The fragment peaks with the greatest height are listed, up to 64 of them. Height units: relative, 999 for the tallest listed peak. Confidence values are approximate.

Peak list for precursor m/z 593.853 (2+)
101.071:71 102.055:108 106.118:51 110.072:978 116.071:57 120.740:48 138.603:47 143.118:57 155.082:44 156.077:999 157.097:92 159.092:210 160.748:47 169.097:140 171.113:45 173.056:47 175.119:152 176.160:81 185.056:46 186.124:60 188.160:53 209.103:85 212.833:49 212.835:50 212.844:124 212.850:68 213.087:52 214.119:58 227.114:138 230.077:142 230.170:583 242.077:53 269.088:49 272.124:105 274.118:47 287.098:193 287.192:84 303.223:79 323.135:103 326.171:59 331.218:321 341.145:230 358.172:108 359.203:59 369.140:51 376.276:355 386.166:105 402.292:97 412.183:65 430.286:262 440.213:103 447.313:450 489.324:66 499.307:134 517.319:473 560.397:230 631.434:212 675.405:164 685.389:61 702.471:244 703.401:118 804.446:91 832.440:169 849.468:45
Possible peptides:
#1 VGDNVAALAK[+229.1629], probability 0.99
Elemental formula: C49[13C]4H92N13[15N]O16 | Share of listed intensity explained: 31% | Cleavages seen: 8 of 9 | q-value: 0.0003 | Species: Drosophila melanogaster | Order not shown by the fragments: V1-G2
Identified fragments:
376.276	y1
447.313	y2
560.397	y3
631.434	y4
702.471	y5
157.097	b2
272.124	b3
386.166	b4
430.286	y2-NH3
369.140	b4-NH3
358.172	a4
287.098	int GDN
230.170	cleaved tag

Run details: Organism(s): Drosophila melanogaster. Sample details: material: whole embryos; time: 3-5 h after egg laying (post-MZT); extract: iPOND streptavidin pull-down of EdU-labelled nascent chromatin; multiplexed conditions: EdU pulse and thymidine chase replicates. enzyme=trypsin. Dissociation method: HCD.